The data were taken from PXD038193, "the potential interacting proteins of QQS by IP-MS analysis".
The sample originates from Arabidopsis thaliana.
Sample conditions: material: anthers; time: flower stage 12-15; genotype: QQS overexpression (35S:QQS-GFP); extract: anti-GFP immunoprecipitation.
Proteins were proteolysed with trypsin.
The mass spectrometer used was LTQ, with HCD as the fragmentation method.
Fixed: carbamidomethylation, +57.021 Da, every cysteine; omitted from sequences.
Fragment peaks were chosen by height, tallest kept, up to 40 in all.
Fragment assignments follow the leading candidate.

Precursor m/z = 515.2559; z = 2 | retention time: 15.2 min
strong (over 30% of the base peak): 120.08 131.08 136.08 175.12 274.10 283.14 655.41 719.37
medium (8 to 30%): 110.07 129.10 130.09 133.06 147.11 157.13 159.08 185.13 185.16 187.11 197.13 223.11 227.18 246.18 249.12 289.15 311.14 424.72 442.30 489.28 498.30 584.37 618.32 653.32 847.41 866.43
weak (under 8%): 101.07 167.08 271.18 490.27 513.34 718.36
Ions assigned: 136.08 (imm(Y)) | 719.37 (y6) | 283.14 (a2) | 120.08 (imm(F)) | 175.12 (y1) | 489.28 (y4) | 866.43 (y7) | 618.32 (y5) | 311.14 (b2) | 249.12 (int. FT) | 424.72 (y7-H2O²⁺) | 101.07 (imm(Q))
Possible peptides:
  YFTESQVR [99%]
Theoretical neutral mass: 1028.4927 Da
Intensity explained: 45%
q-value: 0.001
Observed mass: 1028.497 Da
Stretches of unproven order: S5-V7